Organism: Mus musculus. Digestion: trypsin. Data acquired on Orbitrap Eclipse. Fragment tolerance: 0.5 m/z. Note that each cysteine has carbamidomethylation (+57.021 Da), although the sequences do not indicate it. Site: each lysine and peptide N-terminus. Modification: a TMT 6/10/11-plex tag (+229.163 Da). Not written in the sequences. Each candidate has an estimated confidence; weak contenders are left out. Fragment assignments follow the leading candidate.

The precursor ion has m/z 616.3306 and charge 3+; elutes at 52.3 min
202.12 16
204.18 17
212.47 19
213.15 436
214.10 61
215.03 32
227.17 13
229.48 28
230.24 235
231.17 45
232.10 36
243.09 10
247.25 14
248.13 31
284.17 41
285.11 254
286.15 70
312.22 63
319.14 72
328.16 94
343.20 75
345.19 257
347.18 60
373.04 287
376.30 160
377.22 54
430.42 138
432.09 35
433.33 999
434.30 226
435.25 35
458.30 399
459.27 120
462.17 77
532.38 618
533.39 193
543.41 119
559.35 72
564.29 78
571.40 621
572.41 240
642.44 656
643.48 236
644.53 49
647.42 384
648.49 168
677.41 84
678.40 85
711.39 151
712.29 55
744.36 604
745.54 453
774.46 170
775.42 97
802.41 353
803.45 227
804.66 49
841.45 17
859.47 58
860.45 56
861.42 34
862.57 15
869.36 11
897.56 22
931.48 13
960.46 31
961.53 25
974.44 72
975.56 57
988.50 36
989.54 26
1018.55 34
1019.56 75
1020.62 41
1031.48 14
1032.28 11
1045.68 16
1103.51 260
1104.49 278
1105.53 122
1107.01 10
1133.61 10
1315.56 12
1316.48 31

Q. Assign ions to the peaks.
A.
433.33 y2
642.44 b4
571.40 b3
532.38 y3
744.36 y5
458.30 b2
647.42 y4
802.41 b5
373.04 y5^2
1103.51 b7
345.19 b1
572.41 b3 M+1
643.48 b4 M+1
803.45 b5 M+1
434.30 y2 M+1
533.39 y3 M+1
774.46 a5
648.49 y4 M+1
376.30 y1
430.42 y6^2
459.27 b2 M+1
543.41 a3 or b7-18^2
859.47 y6
377.22 y1 M+1
988.50 b6
989.54 b6 M+1
1315.56 b9

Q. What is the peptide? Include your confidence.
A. DLLACWDPDVGK, firm